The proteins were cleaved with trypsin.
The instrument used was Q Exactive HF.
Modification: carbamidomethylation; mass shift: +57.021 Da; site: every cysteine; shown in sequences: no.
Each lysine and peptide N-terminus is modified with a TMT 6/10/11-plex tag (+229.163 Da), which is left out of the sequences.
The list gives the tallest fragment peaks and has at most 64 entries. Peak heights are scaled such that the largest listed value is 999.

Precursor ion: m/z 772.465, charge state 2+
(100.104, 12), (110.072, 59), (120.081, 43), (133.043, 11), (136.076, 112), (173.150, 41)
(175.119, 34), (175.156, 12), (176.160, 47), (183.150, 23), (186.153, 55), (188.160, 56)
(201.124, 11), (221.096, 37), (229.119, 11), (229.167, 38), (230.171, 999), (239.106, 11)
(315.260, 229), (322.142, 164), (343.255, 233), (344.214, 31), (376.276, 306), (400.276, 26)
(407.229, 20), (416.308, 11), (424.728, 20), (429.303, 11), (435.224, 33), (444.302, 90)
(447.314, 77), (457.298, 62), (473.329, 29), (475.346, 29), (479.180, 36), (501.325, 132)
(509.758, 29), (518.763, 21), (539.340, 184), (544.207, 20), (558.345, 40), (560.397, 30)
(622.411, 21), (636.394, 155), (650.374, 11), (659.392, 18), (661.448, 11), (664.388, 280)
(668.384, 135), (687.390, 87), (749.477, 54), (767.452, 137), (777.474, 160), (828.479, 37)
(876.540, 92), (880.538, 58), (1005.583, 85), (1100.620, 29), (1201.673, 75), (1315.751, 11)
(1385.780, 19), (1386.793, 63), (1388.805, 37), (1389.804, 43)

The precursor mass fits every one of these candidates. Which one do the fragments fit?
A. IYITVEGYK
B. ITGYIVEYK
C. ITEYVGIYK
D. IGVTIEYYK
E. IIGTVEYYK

B
Matched ions (b and y): 5 for A, 14 for B, 7 for C, 6 for D and 5 for E.

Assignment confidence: very strong, 99%
What each peak is:
  136.076 immonium Y
  201.124 int(VE-28)
  229.119 int(VE)
  230.171 tag ion
  315.260 a1
  322.142 int(TGY)
  343.255 b1
  376.276 y1
  416.308 a2
  435.224 int(TGYI)
  444.302 b2
  473.329 a3
  501.325 b3
  539.340 y2
  636.394 a4
  650.374 y3-18
  664.388 b4
  668.384 y3
  749.477 a5
  767.452 y4
  777.474 b5
  876.540 b6
  880.538 y5
  1005.583 b7
  1100.620 y7
  1201.673 y8